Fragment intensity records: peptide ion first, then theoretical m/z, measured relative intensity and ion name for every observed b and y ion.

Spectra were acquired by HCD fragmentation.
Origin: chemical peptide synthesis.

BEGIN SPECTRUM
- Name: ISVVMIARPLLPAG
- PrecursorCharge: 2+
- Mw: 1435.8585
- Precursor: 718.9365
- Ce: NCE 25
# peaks
201.123:40 [b2]
244.129:999 [y3]
300.192:80 [b3]
357.213:40 [y4]
399.260:100 [b4]
530.301:70 [b5]
540.834:30 [b10++]
567.350:150 [y6]
597.376:50 [b11++]
643.385:40 [b6]
723.451:170 [y7]
794.488:300 [y8]
870.523:260 [b8]
907.572:220 [y9]
1038.613:340 [y10]
1080.660:110 [b10]
1137.681:140 [y11]
1193.744:909 [b11]
END SPECTRUM

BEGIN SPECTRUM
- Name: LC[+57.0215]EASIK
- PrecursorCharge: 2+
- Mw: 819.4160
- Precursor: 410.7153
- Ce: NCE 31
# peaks
147.113:160 [y1]
260.197:80 [y2]
274.122:130 [b2]
347.229:130 [y3]
354.173:90 [y6++]
418.266:190 [y4]
547.309:509 [y5]
561.234:20 [b5]
707.339:999 [y6]
END SPECTRUM

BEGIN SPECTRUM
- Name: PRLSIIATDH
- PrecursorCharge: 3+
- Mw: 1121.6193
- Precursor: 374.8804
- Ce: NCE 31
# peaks
156.077:999 [y1]
184.126:20 [b3++]
222.098:10 [y4++]
227.642:90 [b4++]
254.161:130 [b2]
271.104:400 [y2]
278.640:30 [y5++]
367.245:40 [b3]
372.151:290 [y3]
443.188:739 [y4]
454.277:729 [b4]
556.273:170 [y5]
567.361:879 [b5]
680.445:50 [b6]
END SPECTRUM

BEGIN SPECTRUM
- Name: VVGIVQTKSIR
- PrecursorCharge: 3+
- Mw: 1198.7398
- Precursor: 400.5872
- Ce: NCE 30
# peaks
175.119:190 [y1]
199.144:230 [b2]
256.166:30 [b3]
288.203:40 [y2]
302.692:10 [y5++]
366.722:110 [y6++]
375.235:190 [y3]
416.256:739 [y7++]
472.798:110 [y8++]
501.309:799 [y9++]
503.330:260 [y4]
550.843:200 [y10++]
604.378:849 [y5]
732.436:999 [y6]
831.505:669 [y7]
1001.610:30 [y9]
END SPECTRUM

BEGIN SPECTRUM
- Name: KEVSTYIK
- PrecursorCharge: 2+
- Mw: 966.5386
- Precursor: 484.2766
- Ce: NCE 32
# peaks
147.113:613 [y1]
258.145:100 [b2]
260.197:285 [y2]
357.213:100 [b3]
423.260:185 [y3]
524.308:100 [y4]
545.293:100 [b5]
611.340:371 [y5]
708.356:442 [b6]
710.408:899 [y6]
821.440:228 [b7]
839.451:999 [y7]
END SPECTRUM

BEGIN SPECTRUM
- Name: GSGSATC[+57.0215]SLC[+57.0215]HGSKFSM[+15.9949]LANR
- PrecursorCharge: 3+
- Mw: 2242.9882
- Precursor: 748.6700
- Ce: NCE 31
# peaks
145.061:350 [b2]
175.119:250 [y1]
360.151:180 [b5]
461.199:420 [b6]
473.283:150 [y4]
563.787:280 [y10++]
632.317:320 [y11++]
712.332:619 [y12++]
768.874:190 [y13++]
812.390:649 [y14++]
854.419:300 [y7]
892.405:939 [y15++]
942.929:999 [y16++]
978.448:619 [y17++]
1021.964:190 [y18++]
1050.475:200 [y19++]
1126.567:310 [y10]
END SPECTRUM

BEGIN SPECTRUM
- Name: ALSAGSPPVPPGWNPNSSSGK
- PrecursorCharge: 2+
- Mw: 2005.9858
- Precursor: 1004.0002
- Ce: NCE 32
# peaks
147.113:10 [y1]
185.128:30 [b2]
204.134:30 [y2]
272.160:40 [b3]
291.166:40 [y3]
378.198:40 [y4]
400.219:20 [b5]
465.230:30 [y5]
487.251:40 [b6]
579.273:10 [y6]
584.304:20 [b7]
614.291:220 [y12++]
676.326:200 [y7]
681.357:20 [b8]
760.878:829 [y15++]
780.425:110 [b9]
790.369:80 [y8]
976.448:20 [y9]
1033.470:70 [y10]
1130.522:110 [y11]
1227.575:999 [y12]
1326.644:20 [y13]
1423.696:70 [y14]
1520.749:180 [y15]
END SPECTRUM

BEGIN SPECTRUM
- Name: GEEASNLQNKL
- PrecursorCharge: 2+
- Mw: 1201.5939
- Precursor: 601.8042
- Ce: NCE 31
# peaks
132.102:70 [y1]
187.071:999 [b2]
260.197:180 [y2]
316.114:330 [b3]
374.240:330 [y3]
387.151:80 [b4]
502.298:220 [y4]
615.382:210 [y5]
701.310:50 [b7]
729.425:180 [y6]
816.457:569 [y7]
887.495:460 [y8]
1016.537:360 [y9]
END SPECTRUM

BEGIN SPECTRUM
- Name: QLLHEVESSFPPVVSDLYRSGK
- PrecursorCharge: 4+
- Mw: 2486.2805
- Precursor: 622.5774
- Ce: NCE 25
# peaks
147.113:30 [y1]
242.150:20 [b2]
425.227:30 [b7++]
439.910:420 [y12+++]
488.933:20 [y13+++]
512.775:10 [y9++]
546.954:10 [y15+++]
610.331:30 [y5]
610.835:310 [y11++]
621.336:10 [b5]
622.991:80 [y17+++]
659.362:999 [y12++]
711.692:20 [y19+++]
720.404:20 [b6]
723.415:10 [y6]
732.896:100 [y13++]
749.387:30 [y20+++]
819.928:140 [y15++]
849.446:30 [b7]
884.449:70 [y16++]
925.474:50 [y8]
933.983:10 [y17++]
1023.511:40 [b9]
1024.542:40 [y9]
1170.579:40 [b10]
1220.663:20 [y11]
END SPECTRUM

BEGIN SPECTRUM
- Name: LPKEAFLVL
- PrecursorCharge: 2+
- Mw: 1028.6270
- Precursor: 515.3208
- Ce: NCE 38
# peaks
132.102:380 [y1]
211.144:70 [b2]
231.170:250 [y2]
339.239:80 [b3]
343.697:30 [b6++]
468.282:80 [b4]
539.319:130 [b5]
686.387:999 [b6]
799.471:699 [b7]
898.540:50 [b8]
916.550:30 [y8]
END SPECTRUM